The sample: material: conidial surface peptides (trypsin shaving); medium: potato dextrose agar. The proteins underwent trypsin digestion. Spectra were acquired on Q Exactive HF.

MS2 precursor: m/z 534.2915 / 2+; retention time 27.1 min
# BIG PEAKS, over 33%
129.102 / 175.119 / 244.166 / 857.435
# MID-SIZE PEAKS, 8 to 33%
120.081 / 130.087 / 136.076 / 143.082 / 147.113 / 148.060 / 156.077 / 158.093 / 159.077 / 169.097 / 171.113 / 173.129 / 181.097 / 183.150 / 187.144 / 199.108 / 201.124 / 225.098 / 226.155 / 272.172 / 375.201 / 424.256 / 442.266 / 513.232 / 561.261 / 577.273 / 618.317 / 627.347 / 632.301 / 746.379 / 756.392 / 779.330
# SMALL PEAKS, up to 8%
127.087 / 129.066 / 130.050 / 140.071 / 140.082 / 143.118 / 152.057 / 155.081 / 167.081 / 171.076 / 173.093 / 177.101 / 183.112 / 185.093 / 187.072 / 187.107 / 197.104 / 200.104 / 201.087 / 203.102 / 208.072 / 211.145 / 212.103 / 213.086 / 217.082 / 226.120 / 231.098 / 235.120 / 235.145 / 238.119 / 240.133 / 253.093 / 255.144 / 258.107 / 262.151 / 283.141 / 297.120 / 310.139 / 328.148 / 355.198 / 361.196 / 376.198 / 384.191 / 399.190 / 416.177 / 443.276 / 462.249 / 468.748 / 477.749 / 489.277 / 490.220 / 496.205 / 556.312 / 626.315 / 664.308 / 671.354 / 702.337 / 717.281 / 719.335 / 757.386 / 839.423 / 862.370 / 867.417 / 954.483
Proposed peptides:
  LPTEANPTPK - confident, 99%
Theoretical neutral mass: 1066.5659 Da; Error: +2.4 ppm; Matched intensity: 39%; Peptide ends: one end was not made by the enzyme; Stretches of unproven order: P7-T8
Peak labels: {"y1-18": 129.102, "y1-17": 130.087, "y1": 147.113, "a2": 183.150, "b2": 211.145, "y2-18": 226.155, "y2": 244.166, "int. ANP": 283.141, "int. PTE-18": 310.139, "int. PTE": 328.148, "int. ANPT": 384.191, "int. PTEA": 399.190, "int. TEAN": 416.177, "y4-18": 424.256, "y4": 442.266, "y9-18(2+)": 468.748, "y9(2+)": 477.749, "int. PTEAN": 513.232, "y5": 556.312, "b6": 626.315, "y6": 627.347, "y7": 756.392, "y8-18": 839.423, "y8": 857.435, "y9": 954.483}